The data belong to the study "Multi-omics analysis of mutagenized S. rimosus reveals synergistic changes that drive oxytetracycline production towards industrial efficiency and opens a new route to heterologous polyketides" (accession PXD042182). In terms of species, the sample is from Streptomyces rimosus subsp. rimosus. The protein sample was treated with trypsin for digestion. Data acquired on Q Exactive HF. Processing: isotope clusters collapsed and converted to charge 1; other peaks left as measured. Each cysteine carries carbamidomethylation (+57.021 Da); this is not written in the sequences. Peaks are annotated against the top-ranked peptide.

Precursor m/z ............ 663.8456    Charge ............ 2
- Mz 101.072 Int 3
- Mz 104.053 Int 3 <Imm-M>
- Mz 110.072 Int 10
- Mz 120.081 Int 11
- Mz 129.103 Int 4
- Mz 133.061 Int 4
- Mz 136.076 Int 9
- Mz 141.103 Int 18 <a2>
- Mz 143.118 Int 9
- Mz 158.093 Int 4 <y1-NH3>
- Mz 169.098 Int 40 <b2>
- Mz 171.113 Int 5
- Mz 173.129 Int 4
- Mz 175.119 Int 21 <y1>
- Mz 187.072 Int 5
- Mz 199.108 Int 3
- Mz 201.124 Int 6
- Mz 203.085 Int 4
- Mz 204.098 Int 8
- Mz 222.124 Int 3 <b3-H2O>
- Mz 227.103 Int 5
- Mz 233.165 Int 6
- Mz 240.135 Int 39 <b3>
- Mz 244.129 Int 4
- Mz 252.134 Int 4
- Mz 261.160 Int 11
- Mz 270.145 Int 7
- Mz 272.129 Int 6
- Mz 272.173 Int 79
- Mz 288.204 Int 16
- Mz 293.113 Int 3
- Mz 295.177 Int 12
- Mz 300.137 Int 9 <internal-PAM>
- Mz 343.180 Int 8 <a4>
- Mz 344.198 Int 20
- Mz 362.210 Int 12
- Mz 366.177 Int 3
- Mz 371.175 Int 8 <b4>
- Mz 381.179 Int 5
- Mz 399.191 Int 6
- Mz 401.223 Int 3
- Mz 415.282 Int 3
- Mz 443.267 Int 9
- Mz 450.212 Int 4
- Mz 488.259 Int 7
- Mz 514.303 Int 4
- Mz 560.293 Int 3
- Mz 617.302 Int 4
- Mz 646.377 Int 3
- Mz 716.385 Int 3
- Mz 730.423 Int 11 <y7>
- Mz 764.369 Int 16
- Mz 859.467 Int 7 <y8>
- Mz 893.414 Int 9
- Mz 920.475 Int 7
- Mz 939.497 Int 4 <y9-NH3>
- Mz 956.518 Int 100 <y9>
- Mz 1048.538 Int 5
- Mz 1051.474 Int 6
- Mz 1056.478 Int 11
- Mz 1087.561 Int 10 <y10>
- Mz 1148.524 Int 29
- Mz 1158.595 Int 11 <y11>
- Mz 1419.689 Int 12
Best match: APAMPESAALVNR, 0.99
Modified residues: none | Elemental formula: C56H95N17O18S | Calculated mass: 1325.6762 Da | Matched intensity: 41% | Bonds covered: 6 of 12 | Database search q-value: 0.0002 | From protein: Homoserine kinase (thrB, A0ABY3Z0C1) | Position in protein: 237-249 | Taxon: Streptomyces rimosus